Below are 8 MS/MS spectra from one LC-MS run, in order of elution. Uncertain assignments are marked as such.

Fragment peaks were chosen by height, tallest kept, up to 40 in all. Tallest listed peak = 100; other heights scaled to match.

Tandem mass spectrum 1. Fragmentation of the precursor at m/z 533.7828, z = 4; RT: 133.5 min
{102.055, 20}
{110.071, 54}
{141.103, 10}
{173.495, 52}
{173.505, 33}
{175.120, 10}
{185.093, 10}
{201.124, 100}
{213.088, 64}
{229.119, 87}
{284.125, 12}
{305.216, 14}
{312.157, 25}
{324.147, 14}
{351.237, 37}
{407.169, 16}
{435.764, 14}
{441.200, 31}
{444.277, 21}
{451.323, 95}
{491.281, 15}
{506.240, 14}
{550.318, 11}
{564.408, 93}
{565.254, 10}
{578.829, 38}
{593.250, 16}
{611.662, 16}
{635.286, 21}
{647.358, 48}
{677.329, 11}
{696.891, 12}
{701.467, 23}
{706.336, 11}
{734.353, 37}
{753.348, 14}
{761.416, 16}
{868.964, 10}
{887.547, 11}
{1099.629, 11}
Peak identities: 201.124 -> a2; 451.323 -> y1; 564.408 -> y2; 229.119 -> b2; 213.088 -> int. PD; 110.071 -> imm H; 647.358 -> y8++; 578.829 -> y7++; 351.237 -> y3++; 441.200 -> int. PDVE; 312.157 -> int. PDV; 701.467 -> y3; 444.277 -> y4++; 102.055 -> imm E; 611.662 -> y13+++; 407.169 -> int. HGPD; 761.416 -> y10++; 435.764 -> y4-NH3++; 324.147 -> int. WH; 305.216 -> tag ion; 696.891 -> y9++; 284.125 -> int. APD; 1099.629 -> y6; 550.318 -> y6++; 887.547 -> y4; 677.329 -> int. PDVEVH; 185.093 -> int. PD-CO
Plausible peptides:
- VEAPDVEVHGPDWHLK(tmtpro) (very high)
Chemical formula: C91[13C]7H147N23[15N]2O28; Calculated mass: 2131.1023 Da; Organism: Mus musculus

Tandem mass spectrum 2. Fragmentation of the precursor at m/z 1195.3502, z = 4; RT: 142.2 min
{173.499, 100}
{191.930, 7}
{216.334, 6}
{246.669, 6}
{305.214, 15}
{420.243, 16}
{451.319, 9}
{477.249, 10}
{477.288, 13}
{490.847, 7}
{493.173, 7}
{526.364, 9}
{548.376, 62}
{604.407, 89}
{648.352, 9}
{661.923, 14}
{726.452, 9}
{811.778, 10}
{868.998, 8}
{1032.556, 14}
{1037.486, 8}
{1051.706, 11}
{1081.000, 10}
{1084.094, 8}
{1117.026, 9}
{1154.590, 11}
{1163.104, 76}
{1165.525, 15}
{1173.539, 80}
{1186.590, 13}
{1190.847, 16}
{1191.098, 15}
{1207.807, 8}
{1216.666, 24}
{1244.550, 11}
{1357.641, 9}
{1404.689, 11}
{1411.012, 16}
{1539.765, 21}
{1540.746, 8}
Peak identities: 604.407 -> y6++; 1173.539 -> b18++; 548.376 -> y2; 1216.666 -> y18++; 1190.847 -> prec-NH3++++; 420.243 -> b1; 1191.098 -> prec-NH3++++ iso1; 305.214 -> tag ion; 661.923 -> y7++; 1051.706 -> y4; 1404.689 -> b9; 1081.000 -> b16++; 526.364 -> y4++; 451.319 -> y1; 726.452 -> y8++; 648.352 -> b3; 1207.807 -> y6; 1037.486 -> b15++; 490.847 -> y3++
Plausible peptides:
- (tmtpro)-DLDENEVERPEEENASANPPSGIEEEAAEN(deam)GVAK(tmtpro)PK(tmtpro) at M+1 (high)
Chemical formula: C183[13C]21H325N47[15N]6O77; Calculated mass: 4776.3671 Da; Organism: Mus musculus

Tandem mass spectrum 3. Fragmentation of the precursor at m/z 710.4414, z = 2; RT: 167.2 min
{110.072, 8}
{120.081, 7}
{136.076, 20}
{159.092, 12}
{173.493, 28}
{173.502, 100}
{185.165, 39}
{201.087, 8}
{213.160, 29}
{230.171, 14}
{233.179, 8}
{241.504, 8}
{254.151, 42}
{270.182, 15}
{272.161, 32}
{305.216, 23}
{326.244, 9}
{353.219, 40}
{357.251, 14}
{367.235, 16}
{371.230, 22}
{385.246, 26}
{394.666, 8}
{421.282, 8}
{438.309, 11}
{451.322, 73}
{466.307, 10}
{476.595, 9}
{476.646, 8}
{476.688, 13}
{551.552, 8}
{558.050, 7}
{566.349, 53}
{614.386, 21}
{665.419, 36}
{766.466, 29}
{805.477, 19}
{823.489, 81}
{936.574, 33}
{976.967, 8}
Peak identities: 823.489 -> y5; 451.322 -> y1; 566.349 -> y2; 254.151 -> int. IGT-H2O; 353.219 -> b4-H2O; 185.165 -> a2; 665.419 -> y3; 936.574 -> y6; 272.161 -> int. IGT; 213.160 -> b2; 766.466 -> y4; 385.246 -> int. IGTL; 305.216 -> tag ion; 371.230 -> b4; 805.477 -> y5-H2O; 270.182 -> b3; 466.307 -> b5-H2O
Plausible peptides:
- VIGTLLGTVDK(tmtpro) (very high)
Chemical formula: C58[13C]7H115N13[15N]2O19; Calculated mass: 1418.8669 Da; Organism: Mus musculus

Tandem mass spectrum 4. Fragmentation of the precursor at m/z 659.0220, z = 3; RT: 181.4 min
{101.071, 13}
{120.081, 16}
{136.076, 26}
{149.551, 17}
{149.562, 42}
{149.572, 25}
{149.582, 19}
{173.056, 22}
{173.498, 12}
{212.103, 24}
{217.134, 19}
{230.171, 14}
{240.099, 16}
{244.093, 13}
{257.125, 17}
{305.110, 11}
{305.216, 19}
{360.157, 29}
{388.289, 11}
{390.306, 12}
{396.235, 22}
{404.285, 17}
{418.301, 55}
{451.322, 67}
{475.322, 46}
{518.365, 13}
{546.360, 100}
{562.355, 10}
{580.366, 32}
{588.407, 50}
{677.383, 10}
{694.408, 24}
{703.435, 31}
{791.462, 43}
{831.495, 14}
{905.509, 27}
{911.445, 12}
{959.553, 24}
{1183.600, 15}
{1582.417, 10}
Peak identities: 588.407 -> b3; 475.322 -> b2; 703.435 -> b4; 959.553 -> b6; 173.056 -> y2-NH3; 305.216 -> tag ion; 404.285 -> b1; 831.495 -> b5; 101.071 -> imm Q; 305.110 -> y3
Plausible peptides:
- (tmtpro)-VAIDQQLTQQQLN(deam)GN (moderate)
- (tmtpro)-VAIDQQLTQQQLNGN(deam) (very low)

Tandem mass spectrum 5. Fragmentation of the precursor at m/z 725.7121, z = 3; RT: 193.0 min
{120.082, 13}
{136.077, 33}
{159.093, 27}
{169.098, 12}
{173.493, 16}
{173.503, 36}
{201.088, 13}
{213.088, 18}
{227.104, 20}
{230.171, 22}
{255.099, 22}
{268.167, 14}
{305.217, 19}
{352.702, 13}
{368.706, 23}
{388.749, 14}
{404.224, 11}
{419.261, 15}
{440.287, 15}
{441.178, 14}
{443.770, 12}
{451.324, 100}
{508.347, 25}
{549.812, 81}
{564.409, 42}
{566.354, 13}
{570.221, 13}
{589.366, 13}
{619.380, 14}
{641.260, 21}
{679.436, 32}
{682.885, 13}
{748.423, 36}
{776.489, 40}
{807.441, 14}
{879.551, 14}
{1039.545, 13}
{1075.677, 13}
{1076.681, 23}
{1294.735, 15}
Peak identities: 451.324 -> y1; 748.423 -> y4-H2O; 159.093 -> imm W; 508.347 -> y2; 305.217 -> tag ion; 419.261 -> b1; 807.441 -> b5; 619.380 -> y3-H2O; 589.366 -> b3
Plausible peptides:
- (tmtpro)-NLGM(ox)AVEAWDEEGK(tmtpro) at M+2 (moderate)

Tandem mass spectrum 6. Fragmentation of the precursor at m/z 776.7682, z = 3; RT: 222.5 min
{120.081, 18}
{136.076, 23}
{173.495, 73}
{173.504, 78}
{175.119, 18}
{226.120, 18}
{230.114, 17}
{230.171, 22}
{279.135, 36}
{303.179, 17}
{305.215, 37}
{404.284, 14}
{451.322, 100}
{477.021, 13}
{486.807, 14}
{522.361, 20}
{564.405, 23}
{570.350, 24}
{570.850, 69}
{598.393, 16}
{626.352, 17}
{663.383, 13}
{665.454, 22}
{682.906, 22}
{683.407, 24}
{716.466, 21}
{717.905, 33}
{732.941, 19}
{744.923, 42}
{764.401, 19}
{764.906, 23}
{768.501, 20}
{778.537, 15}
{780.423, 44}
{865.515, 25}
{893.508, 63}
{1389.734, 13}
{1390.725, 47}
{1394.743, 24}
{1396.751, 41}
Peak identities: 451.322 -> y1; 893.508 -> b6; 780.423 -> b5; 305.215 -> tag ion; 717.905 -> y10++; 865.515 -> a6; 564.405 -> y2; 665.454 -> y3; 120.081 -> imm F; 626.352 -> b3; 778.537 -> y4
Plausible peptides:
- (tmtpro)-SFSPGLPPQSC(cam)SLTLK(tmtpro) at M+1 (high)
Chemical formula: C92[13C]14H173N21[15N]4O30S; Calculated mass: 2326.2852 Da; Organism: Mus musculus

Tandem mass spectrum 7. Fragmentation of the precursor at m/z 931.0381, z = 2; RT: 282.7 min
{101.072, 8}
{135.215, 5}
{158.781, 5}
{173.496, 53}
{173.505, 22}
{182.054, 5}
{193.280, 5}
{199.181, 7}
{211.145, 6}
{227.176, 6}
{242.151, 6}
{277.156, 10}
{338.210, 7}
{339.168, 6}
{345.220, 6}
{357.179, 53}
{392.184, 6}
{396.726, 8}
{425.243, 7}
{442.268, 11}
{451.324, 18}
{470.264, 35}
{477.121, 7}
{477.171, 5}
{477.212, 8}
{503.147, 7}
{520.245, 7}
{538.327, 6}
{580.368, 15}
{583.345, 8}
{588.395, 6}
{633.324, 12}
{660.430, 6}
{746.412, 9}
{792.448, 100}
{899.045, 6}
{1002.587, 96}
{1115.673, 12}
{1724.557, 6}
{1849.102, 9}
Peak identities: 792.448 -> y4; 1002.587 -> y6; 357.179 -> b3; 470.264 -> b4; 451.324 -> y1; 580.368 -> y2; 1115.673 -> y7; 442.268 -> a4; 277.156 -> int. IY; 746.412 -> b6; 583.345 -> b5; 101.072 -> imm Q; 199.181 -> int. LI-CO; 227.176 -> int. LI; 339.168 -> b3-H2O; 242.151 -> int. QL; 211.145 -> int. IP
Plausible peptides:
- LDQLIYIPLPDEK(tmtpro) (very high)
Chemical formula: C81[13C]7H142N16[15N]2O25; Calculated mass: 1860.0569 Da; Organism: Mus musculus

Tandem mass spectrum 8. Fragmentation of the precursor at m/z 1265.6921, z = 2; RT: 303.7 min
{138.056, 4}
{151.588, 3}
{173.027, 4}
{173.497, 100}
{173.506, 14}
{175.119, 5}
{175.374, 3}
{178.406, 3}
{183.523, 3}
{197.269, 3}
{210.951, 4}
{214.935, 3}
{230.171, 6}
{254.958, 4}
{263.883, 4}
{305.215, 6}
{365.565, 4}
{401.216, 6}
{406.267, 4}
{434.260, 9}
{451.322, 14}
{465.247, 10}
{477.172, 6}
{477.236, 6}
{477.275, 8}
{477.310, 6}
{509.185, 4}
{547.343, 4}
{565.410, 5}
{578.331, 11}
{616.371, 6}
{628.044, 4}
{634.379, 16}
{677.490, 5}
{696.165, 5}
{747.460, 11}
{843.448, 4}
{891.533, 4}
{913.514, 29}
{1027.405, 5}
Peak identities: 913.514 -> y9; 634.379 -> b3; 747.460 -> b4; 434.260 -> b1; 401.216 -> y3; 616.371 -> b3-H2O; 305.215 -> tag ion; 175.119 -> y1; 843.448 -> y16++; 406.267 -> a1; 547.343 -> b2
Plausible peptides:
- (tmtpro)-EISLPILC(cam)NASNGSALAIPER at M+1 (moderate)
- (tmtpro)-EISLPILC(cam)NASN(deam)GSALAIPER (very low)
Deamidation and a 13C precursor both add about 1 Da.
Organism: Mus musculus

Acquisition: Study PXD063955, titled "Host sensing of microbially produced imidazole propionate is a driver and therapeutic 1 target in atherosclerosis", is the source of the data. The biological source of the sample is Mus musculus. The study tests whether the microbial metabolite imidazole propionate (ImP) drives atherosclerosis through the imidazoline-1 receptor in myeloid cells. Mouse bone marrow-derived macrophages and embryonic fibroblasts were treated in vitro with or without ImP (10 µM), with or without the receptor antagonist AGN192403, for 3 h, then analysed by proteomics and phosphoproteomics. The peptides come from proteins digested with trypsin. Acquisition details: instrument Orbitrap Fusion, fragmentation HCD.